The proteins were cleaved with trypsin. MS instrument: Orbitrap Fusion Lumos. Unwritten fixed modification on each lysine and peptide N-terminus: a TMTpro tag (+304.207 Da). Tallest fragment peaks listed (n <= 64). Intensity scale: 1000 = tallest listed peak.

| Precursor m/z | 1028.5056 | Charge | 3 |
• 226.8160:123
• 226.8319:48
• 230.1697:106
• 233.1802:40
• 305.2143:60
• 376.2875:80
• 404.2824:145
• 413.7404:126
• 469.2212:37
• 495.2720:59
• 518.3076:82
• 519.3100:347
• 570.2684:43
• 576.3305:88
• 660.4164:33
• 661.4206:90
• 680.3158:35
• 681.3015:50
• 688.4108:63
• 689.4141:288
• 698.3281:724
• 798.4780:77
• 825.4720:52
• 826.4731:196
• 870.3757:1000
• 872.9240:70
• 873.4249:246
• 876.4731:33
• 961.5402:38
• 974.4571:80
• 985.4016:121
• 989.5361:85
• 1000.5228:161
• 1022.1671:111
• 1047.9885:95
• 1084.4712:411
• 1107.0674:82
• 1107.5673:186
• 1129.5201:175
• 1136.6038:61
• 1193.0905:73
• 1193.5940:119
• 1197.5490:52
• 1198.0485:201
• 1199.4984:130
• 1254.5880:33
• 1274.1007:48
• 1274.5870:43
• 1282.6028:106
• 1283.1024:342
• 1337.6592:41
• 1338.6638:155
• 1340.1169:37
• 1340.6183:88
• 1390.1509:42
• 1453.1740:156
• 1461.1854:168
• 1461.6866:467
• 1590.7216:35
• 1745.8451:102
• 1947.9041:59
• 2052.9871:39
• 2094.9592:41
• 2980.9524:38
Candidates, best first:
  VDGLHYFSDNKDVDGDQTYMR | 99%
PTMs: only the fixed ones; Elemental formula: C122[13C]14H205N31[15N]4O44S; Error: -0.1 ppm; Neutral mass: 3082.495 Da; Order taken from the database: S8-D9, N10-K11, G15-D16, Y19-R21
Labelled peaks: [(305.2143, "whole tag"), (376.2875, "a1"), (404.2824, "b1"), (413.7404, "b5 2+"), (469.2212, "y3"), (495.2720, "b6 2+"), (519.3100, "b2"), (570.2684, "y4"), (576.3305, "b3"), (661.4206, "a4"), (680.3158, "y5-H2O"), (681.3015, "y5-NH3"), (689.4141, "b4"), (698.3281, "y5"), (798.4780, "a5"), (826.4731, "b5"), (870.3757, "y7"), (873.4249, "y12 2+"), (961.5402, "a6"), (974.4571, "y14 2+"), (985.4016, "y8"), (989.5361, "b6"), (1000.5228, "b12 2+"), (1047.9885, "y15 2+"), (1084.4712, "y9"), (1107.5673, "b14 2+"), (1129.5201, "y16 2+"), (1136.6038, "b7"), (1193.5940, "b16 2+"), (1198.0485, "y17 2+"), (1199.4984, "y10"), (1254.5880, "y18 2+"), (1274.1007, "y19-H2O 2+"), (1274.5870, "y19-NH3 2+"), (1283.1024, "y19 2+"), (1338.6638, "b9"), (1340.6183, "y20 2+"), (1745.8451, "y12"), (1947.9041, "y14"), (2094.9592, "y15")]